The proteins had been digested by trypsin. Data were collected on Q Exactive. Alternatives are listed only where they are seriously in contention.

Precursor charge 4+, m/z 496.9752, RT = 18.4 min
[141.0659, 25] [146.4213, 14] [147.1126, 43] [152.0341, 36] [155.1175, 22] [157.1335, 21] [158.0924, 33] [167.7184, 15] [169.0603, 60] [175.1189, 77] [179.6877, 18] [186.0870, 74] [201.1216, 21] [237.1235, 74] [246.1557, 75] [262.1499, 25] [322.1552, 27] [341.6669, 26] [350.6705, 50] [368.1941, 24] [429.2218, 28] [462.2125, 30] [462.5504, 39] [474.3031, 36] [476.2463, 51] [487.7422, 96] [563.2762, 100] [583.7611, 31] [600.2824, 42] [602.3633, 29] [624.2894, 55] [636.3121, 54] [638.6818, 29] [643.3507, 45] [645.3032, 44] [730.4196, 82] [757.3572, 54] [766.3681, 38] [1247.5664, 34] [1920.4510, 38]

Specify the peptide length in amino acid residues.
It has 18 residues.

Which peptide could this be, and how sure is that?
1) GQNATEHFEDVGHSTEAR	near certain

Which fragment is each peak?
563.2762 -> y5, 175.1189 -> y1, 246.1557 -> y2, 186.0870 -> b2, 169.0603 -> b2-NH3, 624.2894 -> y11^2+, 757.3572 -> y7, 476.2463 -> y4, 350.6705 -> y6^2+, 462.5504 -> y12^3+ M+1, 1247.5664 -> y11, 158.0924 -> a2, 462.2125 -> y12^3+, 341.6669 -> y6-H2O^2+

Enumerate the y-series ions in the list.
y1, y2, y4, y5, y6, y7, y11 and y12.

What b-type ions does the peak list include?
b2.